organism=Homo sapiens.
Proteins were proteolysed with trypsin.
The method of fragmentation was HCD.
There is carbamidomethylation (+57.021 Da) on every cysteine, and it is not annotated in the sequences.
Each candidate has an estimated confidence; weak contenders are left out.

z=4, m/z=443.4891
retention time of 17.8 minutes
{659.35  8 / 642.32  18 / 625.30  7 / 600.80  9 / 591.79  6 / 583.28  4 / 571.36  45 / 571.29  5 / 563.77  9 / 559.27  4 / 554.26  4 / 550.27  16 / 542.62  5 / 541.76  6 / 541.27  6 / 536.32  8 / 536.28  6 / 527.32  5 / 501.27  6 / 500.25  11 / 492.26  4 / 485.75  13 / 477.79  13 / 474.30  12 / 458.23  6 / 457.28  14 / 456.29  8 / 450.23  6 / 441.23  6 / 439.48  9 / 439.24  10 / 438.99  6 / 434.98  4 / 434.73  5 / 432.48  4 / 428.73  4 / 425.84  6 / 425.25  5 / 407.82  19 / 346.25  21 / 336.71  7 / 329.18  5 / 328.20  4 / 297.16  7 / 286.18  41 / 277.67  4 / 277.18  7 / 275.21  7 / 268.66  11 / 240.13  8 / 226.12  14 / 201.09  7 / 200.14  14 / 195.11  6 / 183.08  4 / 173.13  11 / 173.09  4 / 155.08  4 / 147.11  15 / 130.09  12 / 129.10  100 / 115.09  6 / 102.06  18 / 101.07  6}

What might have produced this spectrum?
KQNEAAKEAETPQAKK 99%

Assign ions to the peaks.
101.07 imm(Q); 102.06 imm(E); 129.10 y1-18; 130.09 y1-17; 147.11 y1; 173.09 int EA-28; 183.08 int EA-18; 200.14 int AK; 201.09 int EA; 226.12 int PQ; 240.13 b2-17; 275.21 y2; 277.67 y5-17^2; 286.18 y5^2; 297.16 int PQA; 328.20 int QAK; 329.18 int AKE; 336.71 y6^2; 346.25 y3; 425.25 int PQAK; 438.99 p-18^4; 439.24 p-17^4; 439.48 p-17^4 M+1; 441.23 b8-18^2; 450.23 b8^2; 456.29 y4-18; 457.28 y4-17; 458.23 int KEAE; 474.30 y4; 485.75 b9^2; 492.26 y9-18^2; 500.25 b4; 501.27 y9^2; 541.27 b10-18^2; 541.76 b10-17^2; 550.27 b10^2; 554.26 b5-17; 571.36 y5; 591.79 b11-18^2; 600.80 b11^2; 625.30 b6-17; 642.32 b6

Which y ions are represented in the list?
y1, y2, y3, y4, y5, y6 and y9.

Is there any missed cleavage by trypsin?
Yes, 3: after K1, K7 and K15.

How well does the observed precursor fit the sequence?
Error +0.1 ppm vs. calculated m/z 443.4891.